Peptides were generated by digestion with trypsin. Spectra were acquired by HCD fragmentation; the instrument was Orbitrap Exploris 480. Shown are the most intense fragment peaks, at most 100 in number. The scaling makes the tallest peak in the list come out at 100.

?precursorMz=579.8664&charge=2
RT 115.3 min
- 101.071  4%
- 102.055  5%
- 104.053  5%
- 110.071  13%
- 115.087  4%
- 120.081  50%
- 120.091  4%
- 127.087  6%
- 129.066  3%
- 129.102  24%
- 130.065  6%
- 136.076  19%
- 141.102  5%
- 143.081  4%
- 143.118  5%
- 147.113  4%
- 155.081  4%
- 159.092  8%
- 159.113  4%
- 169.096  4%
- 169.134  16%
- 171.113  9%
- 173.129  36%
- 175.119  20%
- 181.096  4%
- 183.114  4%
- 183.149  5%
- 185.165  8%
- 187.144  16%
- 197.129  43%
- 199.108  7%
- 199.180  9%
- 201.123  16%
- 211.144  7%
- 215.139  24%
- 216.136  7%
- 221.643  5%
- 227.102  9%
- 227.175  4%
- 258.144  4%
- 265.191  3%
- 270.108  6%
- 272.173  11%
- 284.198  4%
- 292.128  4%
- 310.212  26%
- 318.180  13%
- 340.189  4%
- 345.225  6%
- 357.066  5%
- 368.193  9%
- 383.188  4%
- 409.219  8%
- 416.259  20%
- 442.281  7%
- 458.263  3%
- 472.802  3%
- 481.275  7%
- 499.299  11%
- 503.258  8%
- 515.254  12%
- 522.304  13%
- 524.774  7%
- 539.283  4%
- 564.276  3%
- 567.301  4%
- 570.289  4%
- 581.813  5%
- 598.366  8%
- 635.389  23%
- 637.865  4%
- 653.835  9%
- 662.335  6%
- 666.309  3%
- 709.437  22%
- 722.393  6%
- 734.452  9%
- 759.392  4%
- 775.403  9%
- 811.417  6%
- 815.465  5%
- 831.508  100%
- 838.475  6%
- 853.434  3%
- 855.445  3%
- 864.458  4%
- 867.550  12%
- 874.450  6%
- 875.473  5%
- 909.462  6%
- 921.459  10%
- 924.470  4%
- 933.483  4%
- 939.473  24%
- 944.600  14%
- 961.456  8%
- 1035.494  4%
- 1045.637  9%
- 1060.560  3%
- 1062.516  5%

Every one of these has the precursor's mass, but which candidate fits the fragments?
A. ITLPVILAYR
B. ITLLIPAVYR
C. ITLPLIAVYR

A; ITLPVILAYR.

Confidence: secure
Identified fragments: y1 = 175.12 | y3 = 409.22 | y4 = 522.30 | y5 = 635.39 | y6 = 734.45 | y7 = 831.51 | y7^2 = 416.26 | y8 = 944.60 | y8^2 = 472.80 | y9 = 1045.64 | b2 = 215.14 | b2-H2O = 197.13 | b3-H2O = 310.21 | a2 = 187.14 | immonium Y = 136.08
Probable co-eluting peptide: LGFLPGDLAMHALEPR/3 at m/z 579.64, with b2 = 171.11 | y2 = 272.17 | b3 = 318.18 | y6 = 722.39 | y7 = 853.43 | y8 = 924.47